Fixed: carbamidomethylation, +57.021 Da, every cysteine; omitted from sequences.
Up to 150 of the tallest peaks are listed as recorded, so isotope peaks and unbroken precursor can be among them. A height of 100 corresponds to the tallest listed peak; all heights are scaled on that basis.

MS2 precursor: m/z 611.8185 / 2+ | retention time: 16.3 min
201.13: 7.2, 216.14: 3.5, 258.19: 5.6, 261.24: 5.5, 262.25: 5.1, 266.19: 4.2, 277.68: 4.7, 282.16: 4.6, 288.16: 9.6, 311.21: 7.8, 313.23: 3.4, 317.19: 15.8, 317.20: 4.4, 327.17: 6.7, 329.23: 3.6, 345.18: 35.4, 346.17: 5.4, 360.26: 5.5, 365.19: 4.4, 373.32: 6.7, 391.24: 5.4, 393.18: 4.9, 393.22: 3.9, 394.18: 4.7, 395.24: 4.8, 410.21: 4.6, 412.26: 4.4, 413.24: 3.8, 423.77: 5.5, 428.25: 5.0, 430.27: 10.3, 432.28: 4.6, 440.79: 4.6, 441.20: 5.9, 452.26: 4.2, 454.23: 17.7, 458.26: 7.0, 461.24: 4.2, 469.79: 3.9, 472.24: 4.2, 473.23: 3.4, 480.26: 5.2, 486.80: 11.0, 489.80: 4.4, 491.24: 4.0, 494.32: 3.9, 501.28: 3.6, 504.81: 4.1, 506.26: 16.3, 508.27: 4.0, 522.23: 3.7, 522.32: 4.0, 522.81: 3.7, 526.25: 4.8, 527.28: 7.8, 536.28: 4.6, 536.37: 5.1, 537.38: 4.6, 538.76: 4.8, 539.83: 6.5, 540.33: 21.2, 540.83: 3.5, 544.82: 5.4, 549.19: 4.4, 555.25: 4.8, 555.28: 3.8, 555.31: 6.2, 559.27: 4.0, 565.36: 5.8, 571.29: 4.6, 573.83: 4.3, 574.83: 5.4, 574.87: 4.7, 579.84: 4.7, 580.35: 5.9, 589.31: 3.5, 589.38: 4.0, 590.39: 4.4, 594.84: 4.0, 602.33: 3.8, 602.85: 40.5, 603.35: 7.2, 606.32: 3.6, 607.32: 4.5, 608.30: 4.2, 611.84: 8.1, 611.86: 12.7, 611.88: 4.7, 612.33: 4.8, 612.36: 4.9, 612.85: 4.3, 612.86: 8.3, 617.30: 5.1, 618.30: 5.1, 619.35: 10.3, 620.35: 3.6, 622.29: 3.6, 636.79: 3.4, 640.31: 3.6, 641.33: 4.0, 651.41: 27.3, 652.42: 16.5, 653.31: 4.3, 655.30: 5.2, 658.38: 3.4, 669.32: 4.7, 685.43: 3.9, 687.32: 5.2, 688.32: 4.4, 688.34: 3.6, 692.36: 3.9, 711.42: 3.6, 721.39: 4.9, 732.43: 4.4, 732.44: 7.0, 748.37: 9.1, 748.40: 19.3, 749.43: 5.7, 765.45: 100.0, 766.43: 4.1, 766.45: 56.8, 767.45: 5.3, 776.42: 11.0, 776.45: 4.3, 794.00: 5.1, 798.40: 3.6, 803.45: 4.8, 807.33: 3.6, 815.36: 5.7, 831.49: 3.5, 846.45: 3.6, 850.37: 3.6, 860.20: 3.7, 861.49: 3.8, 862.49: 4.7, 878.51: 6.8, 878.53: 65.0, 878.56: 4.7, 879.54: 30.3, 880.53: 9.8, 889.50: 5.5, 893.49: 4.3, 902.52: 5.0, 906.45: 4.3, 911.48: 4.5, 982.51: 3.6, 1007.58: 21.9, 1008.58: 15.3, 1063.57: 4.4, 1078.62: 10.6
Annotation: 373.32 y3, 536.37 y4, 651.41 y5, 765.45 y6, 878.53 y7, 1007.58 y8, 1078.62 y9, 216.14 b3, 345.18 b4, 458.26 b5, 687.32 b7, 850.37 b8, 748.40 y6-NH3, 327.17 b4-H2O, 555.31 b6-NH3, 669.32 b7-H2O, 317.19 a4, 430.27 a5, 602.85 p-H2O^2, 749.43 y6-NH3+i, 766.43 y6+i, 1008.58 y8+i
Peptide call: GSAELNDYILK (prob. 99%)
Theoretical neutral mass: 1221.6241 Da; Precursor error: -1.4 ppm; Intensity explained: 35%; Species: Saccharomyces cerevisiae; Observed mass: 1221.622 Da; Cleavage: one end was not made by the enzyme

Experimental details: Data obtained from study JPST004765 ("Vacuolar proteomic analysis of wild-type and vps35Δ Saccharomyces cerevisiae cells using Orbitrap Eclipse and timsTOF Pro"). Organism of origin: Saccharomyces cerevisiae. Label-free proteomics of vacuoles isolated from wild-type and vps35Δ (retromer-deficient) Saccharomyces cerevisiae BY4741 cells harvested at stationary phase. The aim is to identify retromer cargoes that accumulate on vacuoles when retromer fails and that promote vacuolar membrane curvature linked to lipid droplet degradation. The protease here was trypsin. Fragment tolerance: 0.5 m/z.